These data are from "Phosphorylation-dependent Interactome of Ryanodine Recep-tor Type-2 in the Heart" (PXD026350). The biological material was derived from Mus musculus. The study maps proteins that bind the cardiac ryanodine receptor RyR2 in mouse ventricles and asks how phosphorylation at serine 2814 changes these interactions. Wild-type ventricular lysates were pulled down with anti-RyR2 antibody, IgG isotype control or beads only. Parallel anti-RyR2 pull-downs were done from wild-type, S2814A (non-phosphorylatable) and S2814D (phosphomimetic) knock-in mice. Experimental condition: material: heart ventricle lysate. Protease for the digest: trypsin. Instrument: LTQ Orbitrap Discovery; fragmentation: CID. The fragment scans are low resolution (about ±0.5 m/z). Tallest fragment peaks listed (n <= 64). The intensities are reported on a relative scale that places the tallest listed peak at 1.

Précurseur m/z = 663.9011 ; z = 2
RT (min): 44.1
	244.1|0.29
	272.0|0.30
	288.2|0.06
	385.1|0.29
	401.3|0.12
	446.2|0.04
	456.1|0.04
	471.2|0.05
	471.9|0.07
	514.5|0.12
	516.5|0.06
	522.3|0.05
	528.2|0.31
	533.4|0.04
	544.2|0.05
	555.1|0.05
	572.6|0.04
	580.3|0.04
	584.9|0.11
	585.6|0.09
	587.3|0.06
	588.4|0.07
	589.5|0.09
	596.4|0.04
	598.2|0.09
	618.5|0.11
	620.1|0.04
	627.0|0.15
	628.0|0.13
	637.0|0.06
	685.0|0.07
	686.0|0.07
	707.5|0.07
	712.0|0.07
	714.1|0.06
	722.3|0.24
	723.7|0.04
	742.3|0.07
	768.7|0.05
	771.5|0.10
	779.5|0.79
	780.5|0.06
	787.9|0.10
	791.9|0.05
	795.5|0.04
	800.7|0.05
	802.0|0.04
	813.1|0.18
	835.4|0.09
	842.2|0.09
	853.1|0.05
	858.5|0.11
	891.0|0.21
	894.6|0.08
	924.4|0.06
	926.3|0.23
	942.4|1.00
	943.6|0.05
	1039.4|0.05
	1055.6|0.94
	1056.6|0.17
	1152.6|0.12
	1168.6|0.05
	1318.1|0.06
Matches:
- [Carbamidomethyl]-TLLYGHAILLR - likely, 80%
Observed mass: 1325.788 Da
Assignments: 288.2 -> y2, 401.3 -> y3, 514.5 -> y4, 722.3 -> y6, 779.5 -> y7, 942.4 -> y8, 471.9 -> y8++, 1055.6 -> y9, 528.2 -> y9++, 1168.6 -> y10, 584.9 -> y10++, 272.0 -> b2, 385.1 -> b3, 742.3 -> b6, 813.1 -> b7, 926.3 -> b8, 1039.4 -> b9, 1152.6 -> b10, 587.3 -> b5-H2O, 795.5 -> b7-H2O, 244.1 -> a2, 780.5 -> y7 iso1, 943.6 -> y8 iso1, 1056.6 -> y9 iso1